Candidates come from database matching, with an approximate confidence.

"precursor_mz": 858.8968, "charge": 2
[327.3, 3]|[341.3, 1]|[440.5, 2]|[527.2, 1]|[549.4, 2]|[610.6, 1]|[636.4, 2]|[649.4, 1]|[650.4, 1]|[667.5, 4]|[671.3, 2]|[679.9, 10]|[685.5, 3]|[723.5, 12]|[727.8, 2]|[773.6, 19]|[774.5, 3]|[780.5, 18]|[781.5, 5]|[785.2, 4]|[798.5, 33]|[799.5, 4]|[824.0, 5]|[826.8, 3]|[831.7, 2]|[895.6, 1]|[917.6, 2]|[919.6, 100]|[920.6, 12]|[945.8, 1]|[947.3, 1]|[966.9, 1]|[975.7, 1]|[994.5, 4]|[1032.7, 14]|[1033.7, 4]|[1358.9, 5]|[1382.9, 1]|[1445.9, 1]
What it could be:
  [Acetyl]-NDSPTQIPVSSDVC[Carbamidomethyl]R, 80%
  other, 20%
Precursor neutral mass: 1715.779 Da
Identified fragments:
  919.6 y8+
  798.5 b7+
  780.5 b7-H2O+
  1032.7 y9+
  723.5 y6+
  920.6 y8+ M+1
  679.9 y12++
  1358.9 y12+
  994.5 b9+
  799.5 b7+ M+1
  667.5 b6-H2O+
  1033.7 y9+ M+1
  685.5 b6+
  636.4 y5+
  549.4 y4+
  895.6 b8+

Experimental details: Species of origin: Homo sapiens. Sample conditions: strain: MDA-MB-231; material: cells; extract: avidin pulldown of biotinylated proteins. Proteolytic enzyme: trypsin. Recorded on LTQ Orbitrap Velos. Fragments were measured at unit resolution, so match them within 0.5 m/z.